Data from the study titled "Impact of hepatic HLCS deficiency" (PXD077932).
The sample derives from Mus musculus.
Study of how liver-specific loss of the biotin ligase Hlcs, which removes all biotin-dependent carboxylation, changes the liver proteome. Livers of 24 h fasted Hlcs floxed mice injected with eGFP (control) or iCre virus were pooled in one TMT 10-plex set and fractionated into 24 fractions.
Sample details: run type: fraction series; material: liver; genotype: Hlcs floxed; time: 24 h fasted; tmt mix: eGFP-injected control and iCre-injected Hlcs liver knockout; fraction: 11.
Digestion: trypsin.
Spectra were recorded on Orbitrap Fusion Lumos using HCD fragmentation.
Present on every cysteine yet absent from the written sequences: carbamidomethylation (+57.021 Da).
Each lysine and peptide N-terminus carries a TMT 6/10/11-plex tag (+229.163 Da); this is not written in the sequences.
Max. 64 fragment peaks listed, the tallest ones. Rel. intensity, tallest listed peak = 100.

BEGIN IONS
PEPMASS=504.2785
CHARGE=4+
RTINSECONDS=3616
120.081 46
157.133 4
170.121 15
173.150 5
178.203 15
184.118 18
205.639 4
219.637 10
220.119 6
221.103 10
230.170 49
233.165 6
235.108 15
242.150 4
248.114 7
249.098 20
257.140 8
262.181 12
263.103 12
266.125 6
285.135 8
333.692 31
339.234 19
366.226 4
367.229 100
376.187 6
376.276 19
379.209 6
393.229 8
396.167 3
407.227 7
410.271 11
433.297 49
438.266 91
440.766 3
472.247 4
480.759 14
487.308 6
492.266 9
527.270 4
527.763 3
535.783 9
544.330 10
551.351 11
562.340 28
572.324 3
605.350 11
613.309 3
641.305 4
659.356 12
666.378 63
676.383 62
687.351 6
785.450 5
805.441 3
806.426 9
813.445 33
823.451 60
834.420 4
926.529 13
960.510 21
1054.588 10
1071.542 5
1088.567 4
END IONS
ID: HALDFIQHFNEGK - 99%
Calculated mass: 2013.0838 Da
Matched intensity: 83%
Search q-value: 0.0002
Protein match: Aspartoacylase (Aspa, Q8R3P0)
Protein positions: 200-212
Measured neutral mass: 2013.085 Da
Ions assigned: 376.276 y1, 433.297 y2, 562.340 y3, 676.383 y4, 823.451 y5, 960.510 y6, 480.759 y6++, 1088.567 y7, 367.229 b1, 184.118 b1++, 438.266 b2, 219.637 b2++, 551.351 b3, 666.378 b4, 333.692 b4++, 813.445 b5, 407.227 b5++, 926.529 b6, 1054.588 b7, 544.330 y3-H2O, 659.356 y4-NH3, 805.441 y5-H2O, 806.426 y5-NH3, 472.247 y6-NH3++, 1071.542 y7-NH3, 535.783 y7-H2O++, 339.234 a1, 410.271 a2, 785.450 a5, 235.108 int(DF-CO), 242.150 int(IQ), 257.140 int(HF-CO), 263.103 int(DF), 266.125 int(QH), 285.135 int(HF), 376.187 int(LDF), 379.209 int(IQH), 120.081 Imm-F, 230.170 intact tag